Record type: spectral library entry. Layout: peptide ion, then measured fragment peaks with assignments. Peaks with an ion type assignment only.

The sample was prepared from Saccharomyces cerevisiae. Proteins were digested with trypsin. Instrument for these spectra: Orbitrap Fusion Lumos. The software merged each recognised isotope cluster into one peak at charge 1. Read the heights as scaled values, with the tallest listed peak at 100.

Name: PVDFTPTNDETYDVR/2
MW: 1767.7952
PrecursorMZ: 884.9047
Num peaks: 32
197.13 10 b2
199.11 1 internal-TP
235.11 3 internal-DF-CO
257.16 1 y2-NH3
263.10 2 internal-DF
274.19 40 y2
312.16 35 b3
346.14 2 internal-DFT-H2O
364.15 3 internal-DFT
389.22 2 y3
428.18 2 internal-PTND
431.23 9 a4
459.23 7 b4
532.28 2 a5
542.26 4 b5-H2O
552.28 1 y4
557.22 1 internal-PTNDE
560.27 3 b5
653.33 5 y5
782.37 11 y6
897.40 4 y7
1011.44 5 y8
1112.49 7 y9
1191.52 9 y10-H2O
1209.54 100 y10
1292.58 3 y11-H2O
1310.59 17 y11
1439.65 2 y12-H2O
1457.66 12 y12
1554.67 3 y13-H2O
1572.69 20 y13
1671.76 3 y14
Match probability: 99%